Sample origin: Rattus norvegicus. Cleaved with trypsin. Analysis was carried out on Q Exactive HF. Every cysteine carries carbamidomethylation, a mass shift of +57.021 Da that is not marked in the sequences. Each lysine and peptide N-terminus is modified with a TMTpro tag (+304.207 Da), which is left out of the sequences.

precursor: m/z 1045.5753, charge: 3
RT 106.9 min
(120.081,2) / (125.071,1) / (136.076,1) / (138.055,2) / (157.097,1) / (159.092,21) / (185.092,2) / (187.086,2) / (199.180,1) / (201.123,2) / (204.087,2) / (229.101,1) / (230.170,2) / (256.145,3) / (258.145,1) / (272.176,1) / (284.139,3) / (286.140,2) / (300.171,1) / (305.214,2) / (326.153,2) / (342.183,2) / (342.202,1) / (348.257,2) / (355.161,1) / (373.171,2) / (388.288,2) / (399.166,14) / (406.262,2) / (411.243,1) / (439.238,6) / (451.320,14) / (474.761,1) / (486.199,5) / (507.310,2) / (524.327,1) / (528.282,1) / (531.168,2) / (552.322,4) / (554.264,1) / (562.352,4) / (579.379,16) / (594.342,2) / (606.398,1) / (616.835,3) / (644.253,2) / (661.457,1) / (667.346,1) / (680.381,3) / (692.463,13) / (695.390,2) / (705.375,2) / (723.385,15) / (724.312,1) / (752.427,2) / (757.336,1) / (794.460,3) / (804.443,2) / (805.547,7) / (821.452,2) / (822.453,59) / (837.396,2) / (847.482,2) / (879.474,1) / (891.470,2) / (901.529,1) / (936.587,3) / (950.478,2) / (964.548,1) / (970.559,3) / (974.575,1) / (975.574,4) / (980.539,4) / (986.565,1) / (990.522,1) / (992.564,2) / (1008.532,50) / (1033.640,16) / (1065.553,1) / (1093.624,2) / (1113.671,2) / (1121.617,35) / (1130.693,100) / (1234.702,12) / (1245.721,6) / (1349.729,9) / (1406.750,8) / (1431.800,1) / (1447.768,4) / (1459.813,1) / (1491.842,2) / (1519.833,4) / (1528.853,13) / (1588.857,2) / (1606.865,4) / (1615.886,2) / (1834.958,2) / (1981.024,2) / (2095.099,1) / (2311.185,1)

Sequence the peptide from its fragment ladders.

A precursor at m/z 1045.5753 with charge 3+ means a neutral mass of 3133.704 Da.

Reading the y ions from the C-terminus, with water plus a proton (19.018) as the start:
y1 451.320: +432.302 = K(+304.21)
y2 579.379: +128.059 = Q
y3 692.463: +113.084 = L/I
y4 805.547: +113.084 = L/I
y5 936.587: +131.040 = M
y6 1033.640: +97.053 = P
y7 1130.693: +97.053 = P
y8 1245.721: +115.028 = D
y9 1431.800: +186.079 = W
y10 1528.853: +97.053 = P
y11 1615.886: +87.033 = S
Difference between MH+ and the last y ion: 1518.83 = unidentified residues

b ions: N-terminus first, starting mass one proton (1.007):
b1 406.262: +405.255 = T with the terminal +304.21
b2 507.310: +101.048 = T
b3 594.342: +87.032 = S
b4 723.385: +129.043 = E
b5 822.453: +99.068 = V
b6 1008.532: +186.079 = W
b7 1121.617: +113.085 = L/I
b8 1234.702: +113.085 = L/I
b9 1349.729: +115.027 = D
b10 1406.750: +57.021 = G
b11 1519.833: +113.083 = L/I
b12 1606.865: +87.032 = S

Peptide matched to the spectrum: TTSEVWLIDGLSPWDPPMLIQK, computed mass 3133.702 Da. The ladders do not distinguish L from I.

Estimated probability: 0.99
Peaks accounted for: y1 at 451.32; y2 at 579.38; y3 at 692.46; y4 at 805.55; y5 at 936.59; y6 at 1033.64; y7 at 1130.69; y8 at 1245.72; y9 at 1431.80; y10 at 1528.85; y11 at 1615.89; b1 at 406.26; b2 at 507.31; b3 at 594.34; b4 at 723.39; b5 at 822.45; b6 at 1008.53; b7 at 1121.62; b8 at 1234.70; b9 at 1349.73; b10 at 1406.75; b11 at 1519.83; b12 at 1606.87; y2-NH3 at 562.35; y7-NH3 at 1113.67; b4-H2O at 705.38; b5-H2O at 804.44; b6-H2O at 990.52; b12-H2O at 1588.86; a4 at 695.39; a5 at 794.46; a6 at 980.54; a7 at 1093.62; a11 at 1491.84; int SP-CO at 157.10; int SP at 185.09; int LS at 201.12; int PM at 229.10; int PW-CO at 256.15; int GLS at 258.15; int WL-CO at 272.18; int PW at 284.14; int IDG at 286.14; int WL at 300.17; int PPM at 326.15; int PML at 342.18; int LID at 342.20; int DGLS at 373.17; int PWD at 399.17; int PPML at 439.24; int SPWD at 486.20; int EVWL at 528.28; int PPMLI at 552.32; int PPMLIQ at 680.38; int PWDPPM at 724.31; imm(W) at 159.09; whole tag at 305.21